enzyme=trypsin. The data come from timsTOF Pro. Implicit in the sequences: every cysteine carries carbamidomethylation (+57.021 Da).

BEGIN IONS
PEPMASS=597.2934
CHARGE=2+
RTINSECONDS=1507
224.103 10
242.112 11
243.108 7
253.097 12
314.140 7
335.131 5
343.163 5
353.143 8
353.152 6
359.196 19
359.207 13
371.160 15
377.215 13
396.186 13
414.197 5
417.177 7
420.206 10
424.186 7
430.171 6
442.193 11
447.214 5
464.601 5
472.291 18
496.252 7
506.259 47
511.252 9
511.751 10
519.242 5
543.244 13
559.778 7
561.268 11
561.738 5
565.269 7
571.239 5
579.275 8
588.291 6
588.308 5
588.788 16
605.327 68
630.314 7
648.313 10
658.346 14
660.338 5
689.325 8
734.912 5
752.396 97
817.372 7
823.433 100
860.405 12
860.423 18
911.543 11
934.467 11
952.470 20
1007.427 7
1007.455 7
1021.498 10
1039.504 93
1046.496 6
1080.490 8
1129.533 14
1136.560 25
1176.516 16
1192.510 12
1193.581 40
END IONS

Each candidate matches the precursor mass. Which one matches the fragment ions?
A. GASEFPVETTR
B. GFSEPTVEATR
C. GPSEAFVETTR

The peptide is GPSEAFVETTR (C).

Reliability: firm
Fragment assignments: b3-H2O = 224.103, b3 = 242.112, a4 = 343.163, b4-H2O = 353.143, y3-H2O = 359.207, b4 = 371.160, y3 = 377.215, a5 = 414.197, b5-H2O = 424.186, b5 = 442.193, y4 = 506.259, y9-H2O++ = 511.252, y9-NH3++ = 511.751, y10-H2O++ = 559.778, parent-H2O++ = 588.291, parent-NH3++ = 588.788, y5 = 605.327, y6 = 752.396, b8 = 817.372, y7 = 823.433, y8-H2O = 934.467, y8 = 952.470, y9-H2O = 1021.498, y9 = 1039.504, y10 = 1136.560, parent = 1193.581